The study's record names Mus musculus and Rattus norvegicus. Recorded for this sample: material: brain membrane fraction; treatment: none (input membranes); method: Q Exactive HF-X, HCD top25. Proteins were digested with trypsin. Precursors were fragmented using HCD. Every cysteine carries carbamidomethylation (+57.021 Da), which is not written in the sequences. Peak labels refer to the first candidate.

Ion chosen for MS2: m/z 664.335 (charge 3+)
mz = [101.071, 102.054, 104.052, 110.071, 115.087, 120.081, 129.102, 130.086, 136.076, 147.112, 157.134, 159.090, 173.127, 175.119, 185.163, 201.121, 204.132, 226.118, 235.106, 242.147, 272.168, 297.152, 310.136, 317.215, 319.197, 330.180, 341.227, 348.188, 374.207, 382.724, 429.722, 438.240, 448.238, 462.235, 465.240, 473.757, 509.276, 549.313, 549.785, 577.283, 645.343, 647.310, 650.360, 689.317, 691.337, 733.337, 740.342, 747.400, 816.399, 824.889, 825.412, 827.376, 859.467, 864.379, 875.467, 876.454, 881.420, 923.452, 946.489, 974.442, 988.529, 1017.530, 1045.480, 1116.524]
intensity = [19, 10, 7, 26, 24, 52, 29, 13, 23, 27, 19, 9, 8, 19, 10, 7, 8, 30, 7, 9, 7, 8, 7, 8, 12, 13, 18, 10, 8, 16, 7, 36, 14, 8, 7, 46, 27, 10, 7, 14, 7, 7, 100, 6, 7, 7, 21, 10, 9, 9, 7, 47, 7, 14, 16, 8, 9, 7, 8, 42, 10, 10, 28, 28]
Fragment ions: y1 147.112; y3 319.197; y4 448.238; y5 577.283; y6 740.342; y7 827.376; y8 974.442; y9 1045.480; y10 1116.524; b3 341.227; b6 650.360; b7 2+ 374.207; b8 875.467; b8 2+ 438.240; b9 2+ 473.757; b10 1017.530; b10 2+ 509.276; y1-H2O 129.102; y1-NH3 130.086; y2-NH3 201.121; b8-NH3 2+ 429.722; b9-NH3 2+ 465.240; a2 157.134; internal-PQ 226.118; internal-FS 235.106; internal-PQA 297.152; internal-PPD 310.136; Q immonium 101.071; E immonium 102.054; F immonium 120.081; Y immonium 136.076
Ranking:
1. ALRPPDPQAAFSYEETAK	0.99
Calculated monoisotopic mass: 1989.9796 Da
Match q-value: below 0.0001
Observed mass: 1989.983 Da